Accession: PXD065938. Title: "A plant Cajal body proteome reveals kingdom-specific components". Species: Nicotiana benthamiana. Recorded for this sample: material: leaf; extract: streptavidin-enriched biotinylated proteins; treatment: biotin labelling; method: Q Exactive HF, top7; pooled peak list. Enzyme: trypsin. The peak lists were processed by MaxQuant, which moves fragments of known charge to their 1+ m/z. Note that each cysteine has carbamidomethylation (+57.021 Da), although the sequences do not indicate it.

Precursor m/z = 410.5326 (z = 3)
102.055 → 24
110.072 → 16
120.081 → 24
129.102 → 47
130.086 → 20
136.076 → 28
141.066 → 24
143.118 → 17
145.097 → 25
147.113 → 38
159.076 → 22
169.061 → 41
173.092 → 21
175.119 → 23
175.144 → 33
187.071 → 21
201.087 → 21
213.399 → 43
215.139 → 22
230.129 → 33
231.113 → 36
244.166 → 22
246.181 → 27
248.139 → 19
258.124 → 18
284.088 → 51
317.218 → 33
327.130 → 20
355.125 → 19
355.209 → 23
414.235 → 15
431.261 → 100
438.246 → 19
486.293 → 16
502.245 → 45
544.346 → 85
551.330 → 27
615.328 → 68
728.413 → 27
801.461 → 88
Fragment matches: a1 = 102.06, imm. H = 110.07, y1-H2O = 129.10, y1-NH3 = 130.09, y1 = 147.11, a2 = 159.08, b2-H2O = 169.06, b2 = 187.07, b3-H2O = 284.09, b4-H2O = 355.13, y3 = 355.21, y4-CH4SO = 438.25, y4 = 502.25, y5-CH4SO = 551.33, y5 = 615.33, y6 = 728.41
Peptide call: EGDAEILM[Oxidation]HAK
Match probability: 0.99
Could also be: n/a
Modifications: oxidation on M8
Monoisotopic mass: 1228.5758 Da
Matched intensity: 39%
Bonds covered: 6 of 10
Observed mass: 1228.576 Da
Residues the ladder does not order: E1-G2, D3-E5, H9-A10